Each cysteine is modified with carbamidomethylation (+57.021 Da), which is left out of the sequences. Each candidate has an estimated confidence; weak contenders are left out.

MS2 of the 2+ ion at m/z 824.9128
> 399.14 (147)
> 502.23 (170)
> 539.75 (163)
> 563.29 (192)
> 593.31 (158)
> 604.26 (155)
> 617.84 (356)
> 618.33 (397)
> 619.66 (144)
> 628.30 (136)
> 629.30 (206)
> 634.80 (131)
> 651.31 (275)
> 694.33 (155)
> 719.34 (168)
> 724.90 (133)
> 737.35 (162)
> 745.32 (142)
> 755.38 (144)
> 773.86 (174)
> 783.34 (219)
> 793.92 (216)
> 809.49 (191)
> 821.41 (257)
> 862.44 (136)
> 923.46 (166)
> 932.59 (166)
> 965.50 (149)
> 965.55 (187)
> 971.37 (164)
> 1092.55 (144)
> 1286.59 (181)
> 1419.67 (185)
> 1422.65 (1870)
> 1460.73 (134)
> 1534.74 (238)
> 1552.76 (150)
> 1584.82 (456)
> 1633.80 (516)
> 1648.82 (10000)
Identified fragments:
m/z 783.34: y6
m/z 1422.65: y11
m/z 965.55: b8
m/z 563.29: b9^2+ +C
m/z 1092.55: y9-CH4SO
m/z 634.80: y10-NH3^2+
m/z 1648.82: precursor
Top candidate: LLHEM(ox)ILVCDAYR, 90%
Mods: oxidation on M5
Share of listed intensity explained: 66%
Protein match: Coatomer subunit beta (Copb1, Q9JIF7)
Position in protein: 94-106
Protein's organism: Mus musculus
Neutral mass: 1647.811 Da

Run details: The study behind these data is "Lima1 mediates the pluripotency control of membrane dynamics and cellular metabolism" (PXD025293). The sample was prepared from Mus musculus. Conditions of this sample: treatment: proximity-dependent biotinylation of Lima1 interactors; extract: anti-biotin antibody enrichment of biotinylated peptides. Proteolysis: trypsin. Acquisition instrument: timsTOF Pro. Peaks come from MaxQuant's processed lists, in which most multiply charged fragments are given as 1+.